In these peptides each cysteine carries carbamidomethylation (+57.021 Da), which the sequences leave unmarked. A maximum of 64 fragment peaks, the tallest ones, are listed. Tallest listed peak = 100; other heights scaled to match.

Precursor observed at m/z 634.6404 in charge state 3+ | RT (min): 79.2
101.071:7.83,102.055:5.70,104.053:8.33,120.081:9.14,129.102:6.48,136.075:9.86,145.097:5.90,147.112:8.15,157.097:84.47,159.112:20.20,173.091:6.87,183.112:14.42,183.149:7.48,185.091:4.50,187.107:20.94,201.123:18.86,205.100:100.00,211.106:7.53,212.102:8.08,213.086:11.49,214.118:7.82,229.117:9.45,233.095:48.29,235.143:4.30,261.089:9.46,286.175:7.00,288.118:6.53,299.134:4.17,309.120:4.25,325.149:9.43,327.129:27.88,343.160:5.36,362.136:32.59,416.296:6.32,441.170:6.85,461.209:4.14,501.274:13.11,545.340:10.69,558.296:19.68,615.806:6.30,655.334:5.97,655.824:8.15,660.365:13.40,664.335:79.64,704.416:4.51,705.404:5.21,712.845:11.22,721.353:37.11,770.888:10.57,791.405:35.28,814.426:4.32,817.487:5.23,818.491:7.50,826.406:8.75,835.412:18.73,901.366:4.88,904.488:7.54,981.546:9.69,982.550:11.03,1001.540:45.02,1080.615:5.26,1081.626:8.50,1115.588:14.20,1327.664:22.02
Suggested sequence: TMEVNPDNPIMDELRK, probability 0.99
Modifications: none; Elemental formula: C79H132N22O28S2; Precursor error: -1.5 ppm; Observed mass: 1900.899 Da; Order not shown by the fragments: T1-M2, L14-R15
Labelled peaks:
102.055	imm E
104.053	imm M
129.102	y1-H2O
147.112	y1
185.091	int(PD-CO)
201.123	int(EV-CO)
205.100	a2
211.106	int(EV-H2O)
212.102	int(NP)
213.086	int(PD)
214.118	int(VN)
229.117	int(EV)
233.095	b2
261.089	int(ME)
325.149	int(EVN-H2O)
327.129	int(NPD)
343.160	int(EVN)
362.136	b3
416.296	y3
441.170	int(NPDN)
461.209	b4
501.274	y8++
545.340	y4
558.296	y9++
615.806	y10++
655.334	y11-H2O++
655.824	y11-NH3++
660.365	y5
664.335	y11++
712.845	y12-NH3++
721.353	y12++
770.888	y13++
791.405	y6
826.406	y14-H2O++
835.412	y14++
901.366	b8
904.488	y7
1001.540	y8
1115.588	y9
1327.664	y11

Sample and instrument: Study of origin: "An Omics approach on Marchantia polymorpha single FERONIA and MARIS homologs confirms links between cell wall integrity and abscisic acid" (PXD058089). The sample is from Marchantia polymorpha. Sample conditions: run type: fraction series; material: thallus with rhizoids; pooled conditions: Tak-1, Tak-2, Mpfer-1, Mpmri-1; extract: strong cation exchange fractionation; fraction: SCX fraction 6. The enzyme used for digestion was trypsin. Run on Q Exactive Plus, fragmented with HCD.